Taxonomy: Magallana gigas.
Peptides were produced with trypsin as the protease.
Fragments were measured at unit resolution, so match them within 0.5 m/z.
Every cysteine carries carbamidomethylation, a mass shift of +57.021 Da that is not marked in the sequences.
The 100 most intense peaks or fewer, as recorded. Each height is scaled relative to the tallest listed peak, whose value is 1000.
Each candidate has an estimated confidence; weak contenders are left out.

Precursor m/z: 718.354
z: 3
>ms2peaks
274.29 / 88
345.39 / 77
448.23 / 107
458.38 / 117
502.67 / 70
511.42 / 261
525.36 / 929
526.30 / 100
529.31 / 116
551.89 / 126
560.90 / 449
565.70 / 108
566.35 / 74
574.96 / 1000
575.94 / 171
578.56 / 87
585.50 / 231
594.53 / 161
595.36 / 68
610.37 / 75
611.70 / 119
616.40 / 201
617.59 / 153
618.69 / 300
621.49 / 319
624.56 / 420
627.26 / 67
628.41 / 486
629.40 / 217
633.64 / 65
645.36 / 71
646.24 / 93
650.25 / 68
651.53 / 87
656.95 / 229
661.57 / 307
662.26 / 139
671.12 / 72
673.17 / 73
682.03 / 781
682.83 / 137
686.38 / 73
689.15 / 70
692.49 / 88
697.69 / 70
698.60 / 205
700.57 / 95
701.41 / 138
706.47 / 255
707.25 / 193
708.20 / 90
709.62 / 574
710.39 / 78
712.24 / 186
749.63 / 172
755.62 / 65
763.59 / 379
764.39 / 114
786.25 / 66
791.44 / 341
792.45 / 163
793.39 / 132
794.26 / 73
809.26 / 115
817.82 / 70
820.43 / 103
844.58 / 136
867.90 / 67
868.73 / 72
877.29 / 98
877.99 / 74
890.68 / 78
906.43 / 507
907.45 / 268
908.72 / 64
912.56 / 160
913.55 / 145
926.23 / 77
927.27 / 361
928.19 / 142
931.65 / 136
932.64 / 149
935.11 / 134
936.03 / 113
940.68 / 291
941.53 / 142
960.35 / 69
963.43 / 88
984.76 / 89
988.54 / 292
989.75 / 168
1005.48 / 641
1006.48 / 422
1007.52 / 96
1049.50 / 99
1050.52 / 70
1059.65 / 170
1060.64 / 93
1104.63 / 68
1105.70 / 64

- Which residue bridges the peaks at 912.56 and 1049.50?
  The distance between the peaks is 136.94, which fits the residue mass of histidine (H), 137.06.

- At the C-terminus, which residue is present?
  R (arginine).

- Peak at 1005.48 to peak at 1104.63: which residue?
  Gap: 99.15 | Match: valine (V) | Residue mass: 99.07

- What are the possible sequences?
  ANVDHLFDHVVDYPQEVR [0.99]

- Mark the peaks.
  274.29 = y2+; 628.41 = y5+; 791.44 = y6+; 906.43 = y7+; 1005.48 = y8+; 1104.63 = y9+; 621.49 = y10++; 809.26 = y13++; 935.11 = y15++; 984.76 = y16++; 650.25 = b6+; 912.56 = b8+; 1049.50 = b9+; 525.36 = b9++; 574.96 = b10++; 624.56 = b11++; 682.03 = b12++; 763.59 = b13++; 940.68 = b16++; 610.37 = y5-H2O+; 629.40 = y5+ 13C; 792.45 = y6+ 13C; 907.45 = y7+ 13C; 1006.48 = y8+ 13C; 1050.52 = b9+ 13C